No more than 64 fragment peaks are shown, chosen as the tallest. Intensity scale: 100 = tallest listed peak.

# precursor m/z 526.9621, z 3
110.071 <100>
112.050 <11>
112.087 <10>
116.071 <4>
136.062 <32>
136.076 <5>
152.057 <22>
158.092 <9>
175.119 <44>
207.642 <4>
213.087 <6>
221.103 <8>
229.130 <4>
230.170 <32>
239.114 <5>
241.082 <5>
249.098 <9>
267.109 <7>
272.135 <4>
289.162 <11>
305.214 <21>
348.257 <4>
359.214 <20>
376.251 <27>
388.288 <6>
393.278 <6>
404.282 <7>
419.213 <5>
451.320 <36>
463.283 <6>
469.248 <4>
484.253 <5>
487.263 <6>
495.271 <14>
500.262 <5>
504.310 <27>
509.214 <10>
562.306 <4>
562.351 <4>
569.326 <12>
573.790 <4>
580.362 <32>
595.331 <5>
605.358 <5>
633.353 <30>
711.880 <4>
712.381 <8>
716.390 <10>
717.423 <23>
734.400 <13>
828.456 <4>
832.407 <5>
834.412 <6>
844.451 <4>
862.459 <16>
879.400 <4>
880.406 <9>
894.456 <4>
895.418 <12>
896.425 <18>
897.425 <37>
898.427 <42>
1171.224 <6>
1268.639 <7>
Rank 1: (+304.21)-AQETQHEK(+304.21) 0.99
Modified residues: a TMTpro tag on the N-terminus and a TMTpro tag on K8
Precursor error: -0.9 ppm
Bonds covered: 7 of 7
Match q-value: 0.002
Protein match: 26S proteasome non-ATPase regulatory subunit 1 (PSMD1, Q99460)
Location: 536-543
Neutral mass: 1577.864 Da
Cleavage: one end was not made by the enzyme
Order taken from the database: none
Interpreted peaks: 110.071: immonium H, 239.114: int(HE-CO), 249.098: int(HE-H2O), 267.109: int(HE), 305.214: cleaved tag, 348.257: a1, 359.214: y3²⁺, 376.251: b1, 451.320: y1, 500.262: b6²⁺, 504.310: b2, 562.351: y2-H2O, 580.362: y2, 605.358: a3, 633.353: b3, 716.390: b4-H2O, 717.423: y3, 734.400: b4, 828.456: y4-NH3, 844.451: b5-H2O, 862.459: b5

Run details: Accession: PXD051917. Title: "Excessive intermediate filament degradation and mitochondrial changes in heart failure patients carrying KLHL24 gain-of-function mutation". Source organism: Homo sapiens. Protease used: trypsin. Mass spectrometer: Orbitrap Exploris 480. Fragmentation method: HCD.